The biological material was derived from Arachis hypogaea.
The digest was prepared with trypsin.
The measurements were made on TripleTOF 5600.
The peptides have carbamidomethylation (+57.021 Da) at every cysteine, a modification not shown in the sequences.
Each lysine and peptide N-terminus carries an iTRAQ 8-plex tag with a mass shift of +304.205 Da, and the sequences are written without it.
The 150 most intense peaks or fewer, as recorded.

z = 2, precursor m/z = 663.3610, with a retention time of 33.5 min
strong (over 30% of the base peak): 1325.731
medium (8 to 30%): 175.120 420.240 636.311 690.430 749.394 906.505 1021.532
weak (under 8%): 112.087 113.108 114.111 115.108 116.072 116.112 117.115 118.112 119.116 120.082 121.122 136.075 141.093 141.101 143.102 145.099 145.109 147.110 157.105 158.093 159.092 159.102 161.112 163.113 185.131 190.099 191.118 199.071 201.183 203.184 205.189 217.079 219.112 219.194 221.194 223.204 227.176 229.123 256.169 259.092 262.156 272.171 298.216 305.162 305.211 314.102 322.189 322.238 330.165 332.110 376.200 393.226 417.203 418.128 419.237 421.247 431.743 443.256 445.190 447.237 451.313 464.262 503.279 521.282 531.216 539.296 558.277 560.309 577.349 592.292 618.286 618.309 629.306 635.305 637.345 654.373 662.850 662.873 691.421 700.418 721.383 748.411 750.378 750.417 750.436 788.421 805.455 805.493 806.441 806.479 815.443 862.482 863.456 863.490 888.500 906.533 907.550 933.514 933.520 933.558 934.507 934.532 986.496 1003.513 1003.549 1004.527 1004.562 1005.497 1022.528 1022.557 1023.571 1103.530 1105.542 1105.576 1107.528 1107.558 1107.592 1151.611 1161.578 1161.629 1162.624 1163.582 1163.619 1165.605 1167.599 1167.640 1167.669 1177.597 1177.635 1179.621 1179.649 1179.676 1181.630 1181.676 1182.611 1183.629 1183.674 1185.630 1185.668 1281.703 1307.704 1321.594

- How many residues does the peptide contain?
  Length: 9 residues.

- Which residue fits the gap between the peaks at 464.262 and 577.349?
  The gap comes to 113.087. The residue that fits is leucine or isoleucine (L/I), residue mass 113.084.

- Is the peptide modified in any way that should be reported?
  Nope.

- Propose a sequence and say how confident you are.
  DTDILAAFR - firm, 99%

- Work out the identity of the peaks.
  175.120 -> y1, 322.189 -> y2, 393.226 -> y3, 464.262 -> y4, 577.349 -> y5, 690.430 -> y6, 805.455 -> y7, 906.505 -> y8, 420.240 -> b1, 521.282 -> b2, 636.311 -> b3, 749.394 -> b4, 862.482 -> b5, 933.520 -> b6, 1004.562 -> b7, 1151.611 -> b8, 158.093 -> y1-NH3, 305.162 -> y2-NH3, 376.200 -> y3-NH3, 447.237 -> y4-NH3, 560.309 -> y5-NH3, 788.421 -> y7-NH3, 888.500 -> y8-H2O, 503.279 -> b2-H2O, 618.309 -> b3-H2O, 654.373 -> p-H2O++, 1325.731 -> p, 330.165 -> int(TDI), 112.087 -> immonium R-NH3, 305.211 -> whole tag, 113.108 -> reporter ion, 114.111 -> reporter ion, 115.108 -> reporter ion, 116.112 -> reporter ion, 117.115 -> reporter ion, 118.112 -> reporter ion, 119.116 -> reporter ion, 121.122 -> reporter ion, 421.247 -> b1 M+1, 863.490 -> b5 M+1, 934.532 -> b6 M+1

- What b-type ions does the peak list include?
  b1, b2, b3, b4, b5, b6, b7 and b8.

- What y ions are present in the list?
  y1, y2, y3, y4, y5, y6, y7 and y8.